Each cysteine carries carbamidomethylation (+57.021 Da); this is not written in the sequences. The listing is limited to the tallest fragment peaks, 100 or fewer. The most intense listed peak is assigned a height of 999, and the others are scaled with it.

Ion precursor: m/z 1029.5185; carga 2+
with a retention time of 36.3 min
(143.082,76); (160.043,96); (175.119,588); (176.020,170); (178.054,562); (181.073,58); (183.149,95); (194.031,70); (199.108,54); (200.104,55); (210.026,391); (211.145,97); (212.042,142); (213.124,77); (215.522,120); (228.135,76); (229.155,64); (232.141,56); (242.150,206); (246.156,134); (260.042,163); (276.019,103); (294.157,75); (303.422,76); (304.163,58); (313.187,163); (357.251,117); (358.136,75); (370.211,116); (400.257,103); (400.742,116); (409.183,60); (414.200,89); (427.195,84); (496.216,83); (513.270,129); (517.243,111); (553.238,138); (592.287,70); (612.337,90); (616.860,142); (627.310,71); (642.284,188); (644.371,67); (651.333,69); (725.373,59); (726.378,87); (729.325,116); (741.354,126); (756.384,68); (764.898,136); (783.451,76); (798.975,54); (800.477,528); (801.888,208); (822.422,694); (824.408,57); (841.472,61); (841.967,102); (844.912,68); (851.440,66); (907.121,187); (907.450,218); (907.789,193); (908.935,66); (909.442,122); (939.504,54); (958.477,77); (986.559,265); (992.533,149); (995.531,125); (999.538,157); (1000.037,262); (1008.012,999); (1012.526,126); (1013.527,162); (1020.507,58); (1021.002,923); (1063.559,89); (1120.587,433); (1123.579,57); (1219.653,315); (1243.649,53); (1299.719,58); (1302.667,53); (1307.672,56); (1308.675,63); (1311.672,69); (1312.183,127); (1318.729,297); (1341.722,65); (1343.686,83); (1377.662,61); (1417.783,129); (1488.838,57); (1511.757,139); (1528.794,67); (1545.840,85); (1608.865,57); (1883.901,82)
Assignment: [Carbamyl]-VVAGCPAGYQPDQRVIER
Est. probability: 0.40
Could also be: none found
Annotation: b1+ (143.082); y1+ (175.119); int(VAG) (228.135); b2+ (242.150); y2+ (304.163); b3+ (313.187); b4+ (370.211); int(PAGYQ) (517.243); y13-NH3++ (756.384); y13++ (764.898); y6-NH3+ (783.451); y6+ (800.477); y14++ (844.912); y16++ (908.935); y16++ 13C (909.442); y17++ (958.477); y8-NH3+ (995.531); parent-H2O++ (1020.507); parent-NH3++ (1021.002); y9-NH3+ (1123.579); y13-NH3+ (1511.757); y13+ (1528.794); b17+ (1883.901)

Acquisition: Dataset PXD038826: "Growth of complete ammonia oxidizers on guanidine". The biological material was derived from Candidatus Nitrospira inopinata. The proteins had been digested by trypsin. Setup: Q Exactive HF, HCD.